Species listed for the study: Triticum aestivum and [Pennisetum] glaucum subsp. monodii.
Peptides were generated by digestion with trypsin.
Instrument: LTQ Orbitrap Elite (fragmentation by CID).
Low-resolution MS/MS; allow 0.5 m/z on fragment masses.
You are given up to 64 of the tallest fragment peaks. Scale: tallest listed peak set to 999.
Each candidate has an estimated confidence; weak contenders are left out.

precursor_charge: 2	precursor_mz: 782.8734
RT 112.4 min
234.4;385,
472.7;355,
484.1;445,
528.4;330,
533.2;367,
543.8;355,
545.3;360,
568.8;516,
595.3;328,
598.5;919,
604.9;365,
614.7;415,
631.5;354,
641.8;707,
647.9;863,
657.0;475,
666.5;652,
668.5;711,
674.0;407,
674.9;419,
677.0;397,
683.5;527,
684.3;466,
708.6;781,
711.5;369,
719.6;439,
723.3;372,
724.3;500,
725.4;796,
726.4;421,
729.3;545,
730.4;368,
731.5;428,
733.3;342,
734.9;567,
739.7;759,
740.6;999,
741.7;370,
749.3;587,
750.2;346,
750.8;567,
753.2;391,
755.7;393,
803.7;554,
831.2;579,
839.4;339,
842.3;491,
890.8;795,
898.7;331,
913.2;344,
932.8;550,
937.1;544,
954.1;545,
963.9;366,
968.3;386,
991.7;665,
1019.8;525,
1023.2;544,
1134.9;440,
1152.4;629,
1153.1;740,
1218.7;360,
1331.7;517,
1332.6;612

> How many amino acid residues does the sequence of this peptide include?
The peptide is 14 residues long.

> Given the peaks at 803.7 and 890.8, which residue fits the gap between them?
The match is serine (S): gap 87.1, residue mass 87.0.

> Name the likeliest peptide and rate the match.
1. (+42.01)-ADALDM(+15.99)SLDDLISK (secure, 98%)

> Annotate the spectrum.
  234.4 y2
  528.4 b5
  803.7 y7
  890.8 y8
  1218.7 b11
  1331.7 b12

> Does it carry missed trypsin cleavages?
Missed sites: 0.